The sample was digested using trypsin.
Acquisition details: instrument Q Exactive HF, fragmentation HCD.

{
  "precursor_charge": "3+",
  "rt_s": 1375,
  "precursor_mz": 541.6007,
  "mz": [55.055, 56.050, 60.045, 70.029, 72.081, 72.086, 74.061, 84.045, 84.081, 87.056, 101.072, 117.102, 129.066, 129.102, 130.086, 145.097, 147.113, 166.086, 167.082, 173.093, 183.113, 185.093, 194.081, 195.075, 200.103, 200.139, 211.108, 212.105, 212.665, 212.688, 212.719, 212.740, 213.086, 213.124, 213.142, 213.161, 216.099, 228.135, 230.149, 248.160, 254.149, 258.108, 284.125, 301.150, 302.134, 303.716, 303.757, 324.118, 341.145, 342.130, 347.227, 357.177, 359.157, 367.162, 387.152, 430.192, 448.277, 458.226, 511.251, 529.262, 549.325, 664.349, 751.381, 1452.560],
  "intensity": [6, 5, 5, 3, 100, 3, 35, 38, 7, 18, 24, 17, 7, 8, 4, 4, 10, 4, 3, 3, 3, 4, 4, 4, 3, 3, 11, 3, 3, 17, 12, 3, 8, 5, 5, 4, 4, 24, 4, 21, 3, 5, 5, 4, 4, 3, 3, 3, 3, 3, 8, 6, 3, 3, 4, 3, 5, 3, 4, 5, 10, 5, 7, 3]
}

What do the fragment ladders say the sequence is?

Precursor neutral mass is 1621.780 Da (m/z 541.6007, charge state 3+).

Beginning at water plus a proton (19.018), read the y ions from the C-terminus:
y1 147.113: +128.095 = K
y2 248.160: +101.047 = T
y3 347.227: +99.067 = V
y4 448.277: +101.050 = T
y5 549.325: +101.048 = T
y6 664.349: +115.024 = D
y7 751.381: +87.032 = S
MH+ exceeds the last y ion by 871.41, corresponding to a stretch that the mass alone does not identify

b series, reading in from the N-terminus, initial value a proton (1.007):
b2 228.135: +227.128 = a gap that may be A + R, or L/I + N, or Q + V (this step gives no order)
b3 357.177: +129.042 = E
b4 458.226: +101.049 = T
b5 529.262: +71.036 = A

Given the precursor mass, the b ion at 529.262 and the y ion at 751.381 break bonds that are 343.15 apart: a stretch that the mass alone does not identify

So far the sequence reads <gap 227.128>ETA<gap 343.15>SDTTVTK, with masses in place of the unread parts.

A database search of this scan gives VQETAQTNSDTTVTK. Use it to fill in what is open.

227.128 = VQ (calculated 227.127)
343.15 = QTN (calculated 343.149)
Peptide mass: 1621.780 Da (calculated).

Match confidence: 0.99
Assignments: 147.113 -> y1+, 74.061 -> y1++, 248.160 -> y2+, 347.227 -> y3+, 448.277 -> y4+, 549.325 -> y5+, 664.349 -> y6+, 751.381 -> y7+, 228.135 -> b2+, 357.177 -> b3+, 458.226 -> b4+, 529.262 -> b5+, 129.102 -> y1-H2O+, 130.086 -> y1-NH3+, 230.149 -> y2-H2O+, 211.108 -> b2-NH3+, 511.251 -> b5-H2O+, 200.139 -> a2+, 145.097 -> internal TA-CO, 173.093 -> internal TA, 200.103 -> internal AQ, 216.099 -> internal TN, 258.108 -> internal QE, 284.125 -> internal ETA-H2O, 301.150 -> internal TAQ, 302.134 -> internal ETA, 341.145 -> internal QET-H2O, 359.157 -> internal QET, 430.192 -> internal QETA, 60.045 -> S immonium, 72.081 -> V immonium, 84.045 -> E-H2O immonium, 84.081 -> K-NH3 immonium, 87.056 -> N immonium, 101.072 -> Q immonium